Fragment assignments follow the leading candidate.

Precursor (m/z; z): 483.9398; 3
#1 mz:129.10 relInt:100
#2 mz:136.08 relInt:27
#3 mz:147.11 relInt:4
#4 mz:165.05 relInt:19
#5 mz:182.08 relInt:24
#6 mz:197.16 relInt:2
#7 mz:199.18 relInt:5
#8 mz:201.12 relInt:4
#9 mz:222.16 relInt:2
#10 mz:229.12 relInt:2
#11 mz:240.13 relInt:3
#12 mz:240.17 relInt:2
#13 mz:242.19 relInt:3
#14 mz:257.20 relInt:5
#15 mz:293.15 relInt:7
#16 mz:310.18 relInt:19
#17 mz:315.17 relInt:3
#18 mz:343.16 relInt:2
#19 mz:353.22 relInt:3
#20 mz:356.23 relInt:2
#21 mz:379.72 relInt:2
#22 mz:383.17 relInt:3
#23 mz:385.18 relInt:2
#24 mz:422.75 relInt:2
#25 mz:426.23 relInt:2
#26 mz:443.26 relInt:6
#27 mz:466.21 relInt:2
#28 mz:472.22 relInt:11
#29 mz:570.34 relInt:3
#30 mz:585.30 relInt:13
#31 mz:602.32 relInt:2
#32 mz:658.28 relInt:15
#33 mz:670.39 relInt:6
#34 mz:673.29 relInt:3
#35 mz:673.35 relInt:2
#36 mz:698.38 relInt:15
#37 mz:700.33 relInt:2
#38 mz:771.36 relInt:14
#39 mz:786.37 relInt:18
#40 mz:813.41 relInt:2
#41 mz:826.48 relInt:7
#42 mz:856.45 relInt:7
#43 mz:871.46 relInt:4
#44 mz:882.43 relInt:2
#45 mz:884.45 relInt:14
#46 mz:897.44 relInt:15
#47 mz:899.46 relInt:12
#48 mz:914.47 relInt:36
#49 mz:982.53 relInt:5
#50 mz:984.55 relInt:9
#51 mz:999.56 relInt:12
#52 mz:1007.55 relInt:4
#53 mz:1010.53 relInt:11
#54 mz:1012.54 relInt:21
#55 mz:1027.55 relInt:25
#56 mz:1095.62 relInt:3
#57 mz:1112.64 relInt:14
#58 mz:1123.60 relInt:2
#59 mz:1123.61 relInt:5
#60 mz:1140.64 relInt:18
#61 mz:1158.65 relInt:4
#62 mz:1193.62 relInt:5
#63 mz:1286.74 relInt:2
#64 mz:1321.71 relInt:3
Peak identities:
mz,ion
182.08,y(1)
310.18,y(2)
1007.55,y(8)
1193.62,y(10)
1321.71,y(11)
257.20,b(2)
129.10,b(2)++
443.26,b(4)
914.47,b(8)
1027.55,b(9)
1140.64,b(10)
293.15,y(2)-NH3
240.17,b(2)-NH3
426.23,b(4)-NH3
897.44,b(8)-NH3
1010.53,b(9)-NH3
1123.61,b(10)-NH3
999.56,a(9)
1112.64,a(10)
201.12,int(DL-CO)
229.12,int(DL)
242.19,int(IK)
315.17,int(KAD)
472.22,int(ADER)
136.08,imm Y
Rank 1: KKADERADLIKY
How sure: very high, 99%
Theoretical neutral mass: 1448.7987 Da
Share of listed intensity explained: 60%
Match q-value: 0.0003
Protein: Cytochrome c 2.1 (cyc-2.1, P19974)
Precursor neutral mass: 1448.798 Da
Residues the ladder does not order: A3-D4, E5-D8

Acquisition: In terms of species, the sample is from Caenorhabditis elegans. Sample conditions: strain: syp-4::ha(ie29); gfp::cosa-1(meIs8); genotype: HA-tagged SYP-4, GFP-tagged COSA-1; material: meiotic nuclei from germline; time: young adult (48 hours after L1); medium: peptone-enriched nematode growth medium with E. coli OP50; treatment: bait: anti-HA antibody (SYP-4::HA); extract: anti-HA immunoprecipitation, in-gel digestion. Protease used: chymotrypsin.